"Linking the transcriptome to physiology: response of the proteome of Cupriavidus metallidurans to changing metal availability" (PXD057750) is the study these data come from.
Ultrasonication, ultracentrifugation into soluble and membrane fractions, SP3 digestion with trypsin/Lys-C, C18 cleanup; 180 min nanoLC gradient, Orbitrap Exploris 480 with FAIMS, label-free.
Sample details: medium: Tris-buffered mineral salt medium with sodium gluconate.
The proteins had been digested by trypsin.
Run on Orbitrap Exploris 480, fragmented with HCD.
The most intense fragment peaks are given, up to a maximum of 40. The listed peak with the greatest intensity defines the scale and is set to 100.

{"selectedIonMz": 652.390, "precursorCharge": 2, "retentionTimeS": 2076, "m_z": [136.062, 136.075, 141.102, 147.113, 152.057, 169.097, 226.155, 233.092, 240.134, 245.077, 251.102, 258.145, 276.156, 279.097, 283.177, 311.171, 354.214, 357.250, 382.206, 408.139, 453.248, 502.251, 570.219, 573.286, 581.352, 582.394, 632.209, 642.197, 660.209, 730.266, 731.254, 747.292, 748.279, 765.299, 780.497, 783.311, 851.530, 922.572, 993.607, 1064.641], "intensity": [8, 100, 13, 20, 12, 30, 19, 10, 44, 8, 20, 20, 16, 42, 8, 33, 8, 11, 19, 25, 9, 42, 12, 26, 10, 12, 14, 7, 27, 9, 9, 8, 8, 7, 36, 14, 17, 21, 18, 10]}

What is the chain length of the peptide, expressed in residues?
It contains 14 residues.

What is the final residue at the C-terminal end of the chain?
Lysine (K)

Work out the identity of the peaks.
y1 +K: 147.11
y3 +PL: 357.25
y5 +PK: 582.39
y7 +PT: 780.50
y8 +A: 851.53
y9 +A: 922.57
y10 +A: 993.61
y11 +A: 1064.64
y12^2+ +P: 581.35
b3 +AAP: 240.13
b4 +A: 311.17
b5 +A: 382.21
b6 +A: 453.25
a4: 283.18
a5: 354.21

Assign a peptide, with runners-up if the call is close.
AAPAAAAPTPKPLK [99%]

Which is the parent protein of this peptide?
Histone-like DNA-binding protein (Rmet_4742, Q1LE22), residues 117 to 130.

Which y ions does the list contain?
y1, y3, y5, y7, y8, y9, y10, y11 and y12.

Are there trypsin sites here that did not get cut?
None present.

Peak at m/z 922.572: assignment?
The peak at m/z 922.572 is y9: the last 9 residues (AAPTPKPLK), charge 1+.